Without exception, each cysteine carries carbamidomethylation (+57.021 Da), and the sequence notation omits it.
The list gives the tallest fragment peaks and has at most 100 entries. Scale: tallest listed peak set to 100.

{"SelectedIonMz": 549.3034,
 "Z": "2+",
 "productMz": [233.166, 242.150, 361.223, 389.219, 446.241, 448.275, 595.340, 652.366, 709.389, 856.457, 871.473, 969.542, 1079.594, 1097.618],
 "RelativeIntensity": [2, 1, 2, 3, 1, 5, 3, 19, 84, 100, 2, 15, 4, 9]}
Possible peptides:
#1 GAIFGGFK[hydroxyisobutyryl]SK, probability 0.85
Formula: C52H80N12O14
Share of listed intensity explained: 93%
Bond coverage: 6 of 9
Organism: Mus musculus
Order not shown by the fragments: G1-A2, K8-K10
Annotated peaks: {"b3": 242.150, "a4": 361.223, "b4": 389.219, "b5": 446.241, "y3": 448.275, "y4": 595.340, "y5": 652.366, "y6": 709.389, "y7": 856.457, "y8": 969.542}

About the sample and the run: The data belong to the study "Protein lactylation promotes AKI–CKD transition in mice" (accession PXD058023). The origin of the sample is Mus musculus. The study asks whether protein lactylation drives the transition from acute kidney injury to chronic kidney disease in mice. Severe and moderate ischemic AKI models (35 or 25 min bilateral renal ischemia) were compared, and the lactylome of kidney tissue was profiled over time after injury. Experimental condition: material: kidney. Proteolysis: trypsin. Acquired on timsTOF Pro. Fragment m/z values are singly charged equivalents where a charge could be assigned, and as recorded otherwise.